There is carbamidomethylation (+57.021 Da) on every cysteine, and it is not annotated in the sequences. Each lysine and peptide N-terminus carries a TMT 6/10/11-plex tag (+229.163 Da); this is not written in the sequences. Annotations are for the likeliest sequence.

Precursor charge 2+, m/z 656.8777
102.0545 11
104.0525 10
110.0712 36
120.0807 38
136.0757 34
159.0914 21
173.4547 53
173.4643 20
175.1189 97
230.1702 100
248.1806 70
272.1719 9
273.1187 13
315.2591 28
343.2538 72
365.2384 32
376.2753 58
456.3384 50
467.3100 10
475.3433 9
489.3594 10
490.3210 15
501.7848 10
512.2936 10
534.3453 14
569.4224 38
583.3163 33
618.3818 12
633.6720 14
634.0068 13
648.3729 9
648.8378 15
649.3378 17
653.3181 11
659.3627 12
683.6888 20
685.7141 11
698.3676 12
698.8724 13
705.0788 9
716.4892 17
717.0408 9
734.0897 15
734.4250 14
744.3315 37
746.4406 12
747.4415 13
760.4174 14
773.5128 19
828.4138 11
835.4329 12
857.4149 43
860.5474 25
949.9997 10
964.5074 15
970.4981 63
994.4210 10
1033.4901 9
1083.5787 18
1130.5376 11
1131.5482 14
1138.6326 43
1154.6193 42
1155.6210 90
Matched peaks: 175.1189 (y1+); 744.3315 (y6+); 857.4149 (y7+); 970.4981 (y8+); 343.2538 (b1+); 456.3384 (b2+); 569.4224 (b3+); 716.4892 (b4+); 773.5128 (b5+); 860.5474 (b6+); 1138.6326 (b8+); 273.1187 (y2-NH3+); 315.2591 (a1+); 120.0807 (F immonium); 136.0757 (Y immonium); 230.1702 (cleaved tag)
Putative peptide: LLIFGSYDR [confident]
Formula: C59[13C]4H98N13[15N]O16
Explained intensity: 44%
From protein: PDZ domain-containing protein 8 (PDZD8, Q8NEN9)
Order not shown by the fragments: Y7-D8

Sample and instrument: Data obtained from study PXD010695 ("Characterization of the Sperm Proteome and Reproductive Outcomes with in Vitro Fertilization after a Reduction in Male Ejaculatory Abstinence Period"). The sample was sourced from Homo sapiens. The study asks why semen from a short ejaculatory abstinence gives better sperm quality and IVF outcomes. Normal men gave a semen sample after 3–7 days of abstinence and a second one after 1–3 hours, and sperm proteomes and protein lysine modifications were compared between the two abstinence periods. Experimental condition: material: sperm from semen; clinical group: normal. The enzyme used for digestion was trypsin. Instrument: Orbitrap Fusion; fragmentation: HCD.